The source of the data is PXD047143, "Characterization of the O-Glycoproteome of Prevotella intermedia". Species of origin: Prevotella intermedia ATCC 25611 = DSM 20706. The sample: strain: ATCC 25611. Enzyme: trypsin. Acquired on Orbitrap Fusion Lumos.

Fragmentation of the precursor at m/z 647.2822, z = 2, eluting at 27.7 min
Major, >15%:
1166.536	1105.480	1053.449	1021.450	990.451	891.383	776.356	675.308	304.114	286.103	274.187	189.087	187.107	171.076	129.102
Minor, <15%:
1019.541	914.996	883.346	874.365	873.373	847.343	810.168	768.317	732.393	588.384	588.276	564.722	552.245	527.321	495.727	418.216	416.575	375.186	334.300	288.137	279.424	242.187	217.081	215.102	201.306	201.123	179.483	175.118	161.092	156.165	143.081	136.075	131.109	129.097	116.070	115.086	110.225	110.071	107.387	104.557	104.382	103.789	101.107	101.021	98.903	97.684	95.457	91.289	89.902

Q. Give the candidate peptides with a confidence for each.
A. STDVN[Deamidated]TSYYSR - 99%

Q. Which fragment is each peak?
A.
y7: 891.383
b3: 304.114
y6: 776.356
b3-H2O: 286.103
y8: 990.451
y9: 1105.480
b2: 189.087
y5: 675.308
internal DV-CO: 187.107
b2-H2O: 171.076
a2: 161.092
y1: 175.118
y4: 588.276
internal DV: 215.102
Y immonium: 136.075
y8++: 495.727
y7-H2O: 873.373
internal TD: 217.081

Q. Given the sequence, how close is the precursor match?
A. The calculated m/z comes out at 647.2833, for an error of -1.7 ppm.

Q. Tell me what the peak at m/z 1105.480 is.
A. m/z 1105.480 represents y9, namely the last 9 residues (DVNTSYYSR), charge 1+.

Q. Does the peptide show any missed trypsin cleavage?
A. The peptide contains none.

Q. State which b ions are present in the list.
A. b2 and b3.